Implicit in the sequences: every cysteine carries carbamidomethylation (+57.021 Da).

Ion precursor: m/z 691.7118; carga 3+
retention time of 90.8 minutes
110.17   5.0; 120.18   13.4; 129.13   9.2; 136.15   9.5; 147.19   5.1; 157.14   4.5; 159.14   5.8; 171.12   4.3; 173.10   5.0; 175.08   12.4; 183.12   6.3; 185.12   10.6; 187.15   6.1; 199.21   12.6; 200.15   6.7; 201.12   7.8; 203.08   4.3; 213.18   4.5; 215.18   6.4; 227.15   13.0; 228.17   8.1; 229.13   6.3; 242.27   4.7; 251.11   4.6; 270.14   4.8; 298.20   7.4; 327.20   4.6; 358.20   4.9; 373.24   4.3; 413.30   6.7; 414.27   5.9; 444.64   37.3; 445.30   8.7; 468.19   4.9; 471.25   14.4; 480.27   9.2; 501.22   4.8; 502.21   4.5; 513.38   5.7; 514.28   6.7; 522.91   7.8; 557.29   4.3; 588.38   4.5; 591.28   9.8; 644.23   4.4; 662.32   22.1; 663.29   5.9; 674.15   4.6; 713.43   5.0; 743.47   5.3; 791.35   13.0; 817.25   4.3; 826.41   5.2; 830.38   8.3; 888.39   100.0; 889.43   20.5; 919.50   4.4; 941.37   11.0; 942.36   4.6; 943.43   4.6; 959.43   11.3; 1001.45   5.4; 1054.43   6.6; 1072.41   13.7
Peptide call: LEKGESVESLIPEAFAVVR
Assignment confidence: 50%
Runners-up: IEKGESVESLIPEAFAVVR (confidence 50%)
I/L variants: identical fragment masses.
Measured neutral mass: 2072.114 Da
Peaks accounted for for the first candidate: 120.18 F immonium, 175.08 y1+, 187.15 y3++, 373.24 y3+, 444.64 y8++, 471.25 b9-H2O++, 480.27 b9++, 501.22 y9++, 557.29 b5+, 591.28 y5+, 644.23 b6+, 662.32 y6+, 663.29 y6+ isotope, 743.47 b7+, 791.35 y7+, 888.39 y8+, 889.43 y8+ isotope, 941.37 b9-H2O+ or b18-NH3++, 959.43 b9+, 1001.45 y9+, 1054.43 b10-H2O+, 1072.41 b10+

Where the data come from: Proteins were digested with trypsin. Source instrument: Orbitrap Fusion Lumos. Fragments were measured at unit resolution, so match them within 0.5 m/z.